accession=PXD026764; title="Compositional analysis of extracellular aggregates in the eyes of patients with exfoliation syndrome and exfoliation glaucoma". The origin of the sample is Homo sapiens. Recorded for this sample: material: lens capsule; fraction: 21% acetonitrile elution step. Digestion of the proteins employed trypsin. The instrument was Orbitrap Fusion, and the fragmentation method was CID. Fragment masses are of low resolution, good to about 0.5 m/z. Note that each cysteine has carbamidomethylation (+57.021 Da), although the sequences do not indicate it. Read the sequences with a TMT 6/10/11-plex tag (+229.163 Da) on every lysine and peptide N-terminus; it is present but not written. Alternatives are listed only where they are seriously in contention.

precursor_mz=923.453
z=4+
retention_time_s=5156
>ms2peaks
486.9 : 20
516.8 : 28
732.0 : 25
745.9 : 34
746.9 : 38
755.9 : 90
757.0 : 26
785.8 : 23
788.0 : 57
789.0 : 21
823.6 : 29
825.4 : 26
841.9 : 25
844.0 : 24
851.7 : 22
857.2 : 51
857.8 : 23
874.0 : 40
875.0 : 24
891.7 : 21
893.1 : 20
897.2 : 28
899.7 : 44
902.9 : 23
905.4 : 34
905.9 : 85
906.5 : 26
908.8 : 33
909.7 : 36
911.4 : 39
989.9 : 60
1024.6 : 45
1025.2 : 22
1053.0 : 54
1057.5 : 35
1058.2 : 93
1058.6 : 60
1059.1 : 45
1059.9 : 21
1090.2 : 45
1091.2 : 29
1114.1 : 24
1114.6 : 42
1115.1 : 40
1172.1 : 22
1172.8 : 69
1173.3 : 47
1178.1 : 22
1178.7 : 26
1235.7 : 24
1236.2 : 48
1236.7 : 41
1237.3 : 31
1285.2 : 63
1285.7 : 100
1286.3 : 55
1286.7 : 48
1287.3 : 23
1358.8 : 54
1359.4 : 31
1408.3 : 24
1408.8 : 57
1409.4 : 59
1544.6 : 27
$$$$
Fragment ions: 732.0 y12++ | 874.0 y22+++ | 1544.6 y27++ | 1058.2 b17++ | 1114.6 b18++ | 1178.7 b19++ | 1236.2 b20++ | 1285.7 b21++ | 1359.4 b22++ | 1408.8 b23++
Peptide matches:
* LVCSVPGEDGIETHFDELQDVFVQQTQDVR at M+1, 55%
* another sequence or form, 45%
Observed mass: 3689.783 Da (M+1 peak)